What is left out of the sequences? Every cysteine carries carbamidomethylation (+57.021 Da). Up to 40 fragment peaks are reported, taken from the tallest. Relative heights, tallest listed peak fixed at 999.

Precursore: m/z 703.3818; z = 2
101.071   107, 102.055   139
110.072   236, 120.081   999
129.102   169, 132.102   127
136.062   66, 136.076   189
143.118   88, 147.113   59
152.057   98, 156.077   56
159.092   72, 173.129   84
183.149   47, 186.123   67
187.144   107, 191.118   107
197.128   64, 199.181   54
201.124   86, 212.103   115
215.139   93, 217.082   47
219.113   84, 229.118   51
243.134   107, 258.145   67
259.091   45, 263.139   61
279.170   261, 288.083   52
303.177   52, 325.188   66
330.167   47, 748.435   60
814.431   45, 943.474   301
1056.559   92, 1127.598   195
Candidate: KVESLQEEIAFL
Confidence: probable, 90%
Mods: none | Explained intensity: 62% | Cleavages seen: 5 of 11 | From protein: Vimentin (Vim, P20152) | Taxon: Mus musculus | Precursor neutral mass: 1404.749 Da | Cleavage: one end was not made by the enzyme | Order not fixed by the main ion series: K1-E7
Peak assignments: immonium Q at 101.071, immonium E at 102.055, immonium F at 120.081, y1 at 132.102, SL-CO internal at 173.129, AF-CO internal at 191.118, SL internal at 201.124, EI-CO internal at 215.139, ES internal at 217.082, AF internal at 219.113, VE internal at 229.118, EI internal at 243.134, EE internal at 259.091, y2 at 279.170, ESL internal at 330.167, b7 at 814.431, b8 at 943.474, b9 at 1056.559, b10 at 1127.598

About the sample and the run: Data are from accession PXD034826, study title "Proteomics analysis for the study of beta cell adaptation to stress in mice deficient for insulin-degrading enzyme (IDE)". The sample was taken from Mus musculus. Experimental condition: strain: NOD; material: pancreatic islets. Protease for the digest: trypsin. The instrument used was timsTOF. Fragment m/z values are singly charged equivalents where a charge could be assigned, and as recorded otherwise.